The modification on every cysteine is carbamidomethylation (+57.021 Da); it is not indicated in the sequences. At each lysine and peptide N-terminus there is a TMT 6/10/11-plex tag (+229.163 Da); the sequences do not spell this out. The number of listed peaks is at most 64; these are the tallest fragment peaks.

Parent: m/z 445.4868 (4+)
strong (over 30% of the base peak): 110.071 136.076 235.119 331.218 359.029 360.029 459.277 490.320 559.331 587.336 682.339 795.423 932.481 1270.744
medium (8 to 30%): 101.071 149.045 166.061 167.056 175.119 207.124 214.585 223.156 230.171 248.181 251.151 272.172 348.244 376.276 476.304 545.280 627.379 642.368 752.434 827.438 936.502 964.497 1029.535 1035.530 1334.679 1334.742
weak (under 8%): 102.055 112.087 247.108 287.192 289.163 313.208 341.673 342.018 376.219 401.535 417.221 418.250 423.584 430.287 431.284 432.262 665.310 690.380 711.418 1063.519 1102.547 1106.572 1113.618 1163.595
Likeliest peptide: TQQYPHLHQQNR
Confidence: almost certain, 99%
PTMs: only the fixed ones; Chemical formula: C74[13C]4H120N25[15N]O22; Monoisotopic mass: 1777.9175 Da; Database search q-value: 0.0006; Residues the ladder does not order: none
Peaks accounted for:
175.119,y1+
289.163,y2+
417.221,y3+
545.280,y4+
682.339,y5+
341.673,y5++
795.423,y6+
932.481,y7+
1029.535,y8+
331.218,b1+
459.277,b2+
587.336,b3+
665.310,y5-NH3+
431.284,a2+
207.124,int. PH-CO
223.156,int. HL-CO
235.119,int. PH
251.151,int. HL
101.071,imm(Q)
110.071,imm(H)
112.087,imm(R-NH3)
136.076,imm(Y)
230.171,cleaved tag

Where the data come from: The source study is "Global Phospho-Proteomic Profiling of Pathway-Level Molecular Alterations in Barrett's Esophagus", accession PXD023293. Taxon: Homo sapiens. Biopsies lysed in 8 M urea, homogenized, reduced/alkylated, trypsin digested, TMT-11plex labelled and pooled; offline reverse-phase fractionation (discovery cohort); TiO2 phosphopeptide enrichment; Easy nLC 1200 nanoflow LC on Q Exactive HF-X, HCD; MaxQuant search. Recorded for this sample: material: esophageal biopsy; multiplexed: Barrett's esophagus, paired adjacent normal and non-Barrett's control biopsies. Enzyme: trypsin. Measurements were performed with Q Exactive HF-X as the instrument. Fragments with a clear isotope pattern were recalculated as singly charged ions.